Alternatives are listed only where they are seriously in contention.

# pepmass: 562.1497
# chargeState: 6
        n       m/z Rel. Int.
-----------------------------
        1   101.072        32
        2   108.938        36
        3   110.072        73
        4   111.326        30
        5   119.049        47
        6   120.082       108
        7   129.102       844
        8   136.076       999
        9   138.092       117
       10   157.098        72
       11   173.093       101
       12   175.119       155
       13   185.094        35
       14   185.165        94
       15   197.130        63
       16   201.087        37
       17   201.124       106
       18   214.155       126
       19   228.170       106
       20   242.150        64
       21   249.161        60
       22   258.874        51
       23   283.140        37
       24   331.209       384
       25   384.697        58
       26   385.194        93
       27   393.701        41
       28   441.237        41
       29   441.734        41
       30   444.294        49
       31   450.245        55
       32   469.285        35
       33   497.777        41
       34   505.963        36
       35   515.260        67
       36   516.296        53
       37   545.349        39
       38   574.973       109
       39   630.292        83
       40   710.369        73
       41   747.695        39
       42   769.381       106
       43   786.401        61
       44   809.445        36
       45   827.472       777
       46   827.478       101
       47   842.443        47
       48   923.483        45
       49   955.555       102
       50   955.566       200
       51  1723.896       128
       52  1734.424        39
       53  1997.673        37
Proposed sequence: QLVNHGHILVDGSRVDIPSYLVKPGQTIGVR
ID confidence: probable, 90%
Modified residues: none
Formula: C150H247N45O43
Precursor mass error: +0.6 ppm
Species: Bacillus subtilis
Observed mass: 3366.855 Da
Stretches of unproven order: Q1-L2, V3-H7, L9-V22, P24-Q26, G29-V30
Peaks accounted for: y1 at 175.119 | y3 at 331.209 | y4 at 444.294 | y5 at 545.349 | y8 at 827.472 | y9 at 955.566 | b2 at 242.150 | b7 at 786.401 | b7++ at 393.701 | b8++ at 450.245 | y9-H2O++ at 469.285 | b7-NH3 at 769.381 | b7-H2O++ at 384.697 | b7-NH3++ at 385.194 | b8-H2O++ at 441.237 | b8-NH3++ at 441.734 | b9-H2O++ at 497.777 | b16-NH3 at 1723.896 | a1 at 101.072 | a2 at 214.155 | int GV-CO at 129.102 | int GV at 157.098 | int PS at 185.094 | int VK at 228.170 | int PGQ at 283.140 | H immonium at 110.072 | Y immonium at 136.076

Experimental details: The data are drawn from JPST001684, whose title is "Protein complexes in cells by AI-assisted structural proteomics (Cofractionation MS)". Sample species: Bacillus subtilis subsp. subtilis str. 168. Experimental condition: strain: 168. Digestion protease: trypsin. Instrument = Q Exactive.